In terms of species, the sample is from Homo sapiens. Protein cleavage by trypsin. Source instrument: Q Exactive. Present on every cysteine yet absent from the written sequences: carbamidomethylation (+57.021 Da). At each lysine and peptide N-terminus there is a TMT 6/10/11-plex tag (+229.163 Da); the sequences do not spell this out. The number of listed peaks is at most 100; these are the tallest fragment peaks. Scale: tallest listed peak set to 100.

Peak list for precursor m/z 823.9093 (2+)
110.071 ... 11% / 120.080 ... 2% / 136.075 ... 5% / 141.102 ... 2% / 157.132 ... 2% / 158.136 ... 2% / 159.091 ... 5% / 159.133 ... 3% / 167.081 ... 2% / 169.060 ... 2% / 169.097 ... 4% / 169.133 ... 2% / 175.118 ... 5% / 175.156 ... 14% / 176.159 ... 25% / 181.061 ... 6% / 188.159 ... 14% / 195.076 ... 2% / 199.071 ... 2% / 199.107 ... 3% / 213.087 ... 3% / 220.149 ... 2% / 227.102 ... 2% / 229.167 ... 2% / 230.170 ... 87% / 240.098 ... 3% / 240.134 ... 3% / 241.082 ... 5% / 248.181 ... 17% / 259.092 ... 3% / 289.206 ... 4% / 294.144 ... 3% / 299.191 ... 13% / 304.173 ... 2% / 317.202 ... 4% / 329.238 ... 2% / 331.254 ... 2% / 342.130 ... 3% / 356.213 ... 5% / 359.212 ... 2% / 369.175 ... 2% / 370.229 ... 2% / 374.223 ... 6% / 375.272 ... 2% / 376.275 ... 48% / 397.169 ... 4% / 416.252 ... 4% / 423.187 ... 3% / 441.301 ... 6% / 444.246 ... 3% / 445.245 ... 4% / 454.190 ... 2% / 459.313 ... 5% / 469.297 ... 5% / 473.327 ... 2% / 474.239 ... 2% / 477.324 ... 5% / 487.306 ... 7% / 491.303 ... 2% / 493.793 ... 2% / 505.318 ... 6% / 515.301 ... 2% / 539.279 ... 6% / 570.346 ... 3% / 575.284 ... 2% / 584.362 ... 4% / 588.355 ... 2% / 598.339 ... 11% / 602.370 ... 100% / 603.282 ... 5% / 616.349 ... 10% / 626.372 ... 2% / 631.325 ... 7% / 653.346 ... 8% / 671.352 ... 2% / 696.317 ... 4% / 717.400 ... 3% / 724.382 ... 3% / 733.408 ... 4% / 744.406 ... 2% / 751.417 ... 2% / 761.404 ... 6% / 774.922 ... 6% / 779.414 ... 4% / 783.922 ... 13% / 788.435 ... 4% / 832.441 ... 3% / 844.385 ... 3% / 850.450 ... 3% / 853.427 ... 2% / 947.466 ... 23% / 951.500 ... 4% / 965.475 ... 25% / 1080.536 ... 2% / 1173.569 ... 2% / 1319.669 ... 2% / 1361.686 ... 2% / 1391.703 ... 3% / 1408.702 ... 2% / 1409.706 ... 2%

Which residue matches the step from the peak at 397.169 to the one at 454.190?
The difference is 57.021, which corresponds to glycine (G), residue mass 57.021.

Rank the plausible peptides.
S(+79.97)GLEYADPEK [firm, 99%]

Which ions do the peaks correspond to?
602.370 [y3], 230.170 [cleaved tag], 376.275 [y1], 947.466 [b7-H3PO4], 598.339 [b4-H3PO4], 487.306 [y2-H2O], 774.922 [precursor-H3PO4++], 505.318 [y2], 539.279 [a3], 761.404 [b5-H3PO4], 469.297 [b3-H3PO4], 136.075 [immonium Y], 356.213 [b2-H3PO4], 397.169 [b1], 788.435 [y5], 696.317 [b4], 584.362 [y3-H2O], 951.500 [y6], 832.441 [b6-H3PO4], 717.400 [y4], 342.130 [internal DPE], 369.175 [a1], 1173.569 [b9-H3PO4], 1080.536 [y7], 454.190 [b2]

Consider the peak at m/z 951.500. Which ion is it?
That's y6 at m/z 951.500, in other words the last 6 residues (YADPEK), charge 1+.